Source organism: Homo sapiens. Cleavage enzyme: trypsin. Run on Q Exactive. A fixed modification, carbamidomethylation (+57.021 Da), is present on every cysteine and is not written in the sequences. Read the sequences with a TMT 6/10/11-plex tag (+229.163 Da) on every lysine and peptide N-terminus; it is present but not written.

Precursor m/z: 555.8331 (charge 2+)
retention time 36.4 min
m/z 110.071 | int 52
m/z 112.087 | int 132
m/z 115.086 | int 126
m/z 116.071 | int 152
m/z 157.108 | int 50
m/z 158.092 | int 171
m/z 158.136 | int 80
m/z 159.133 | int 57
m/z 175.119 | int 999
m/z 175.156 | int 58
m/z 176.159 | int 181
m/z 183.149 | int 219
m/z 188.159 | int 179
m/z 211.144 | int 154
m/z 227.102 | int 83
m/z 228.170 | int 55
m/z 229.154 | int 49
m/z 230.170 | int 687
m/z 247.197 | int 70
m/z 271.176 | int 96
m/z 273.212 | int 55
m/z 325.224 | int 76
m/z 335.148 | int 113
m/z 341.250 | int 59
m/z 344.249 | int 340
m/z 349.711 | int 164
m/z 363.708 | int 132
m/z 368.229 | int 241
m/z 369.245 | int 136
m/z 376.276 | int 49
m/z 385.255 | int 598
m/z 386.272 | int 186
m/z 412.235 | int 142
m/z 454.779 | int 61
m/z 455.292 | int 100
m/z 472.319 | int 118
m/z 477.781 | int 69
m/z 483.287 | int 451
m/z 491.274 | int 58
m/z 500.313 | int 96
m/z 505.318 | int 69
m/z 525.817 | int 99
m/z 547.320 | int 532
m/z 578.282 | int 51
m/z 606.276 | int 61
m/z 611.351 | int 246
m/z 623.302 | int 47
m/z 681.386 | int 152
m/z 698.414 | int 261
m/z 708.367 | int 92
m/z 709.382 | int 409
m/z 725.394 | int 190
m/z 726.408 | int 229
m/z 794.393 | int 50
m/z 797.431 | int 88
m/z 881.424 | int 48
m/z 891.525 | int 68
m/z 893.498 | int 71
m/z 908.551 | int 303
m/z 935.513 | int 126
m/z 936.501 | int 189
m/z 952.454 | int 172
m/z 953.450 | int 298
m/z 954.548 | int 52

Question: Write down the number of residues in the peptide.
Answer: It has 7 residues.

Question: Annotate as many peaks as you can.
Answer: [(112.09, "imm. R-NH3"), (157.11, "y1-H2O"), (158.09, "y1-NH3"), (175.12, "y1"), (183.15, "int(PL-CO)"), (211.14, "int(PL)"), (227.10, "int(PE)"), (230.17, "whole tag"), (271.18, "y2-NH3"), (363.71, "b4(2+)"), (368.23, "y3-NH3"), (385.26, "y3"), (386.27, "b1"), (412.24, "b5(2+)"), (472.32, "a2"), (483.29, "b2-NH3"), (500.31, "b2"), (547.32, "precursor-NH3(2+)"), (611.35, "y5"), (698.41, "a4"), (708.37, "y6-NH3"), (709.38, "b4-NH3"), (725.39, "y6"), (726.41, "b4")]

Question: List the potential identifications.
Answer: RNPEPLR, 99%

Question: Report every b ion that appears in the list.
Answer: b1, b2, b4 and b5.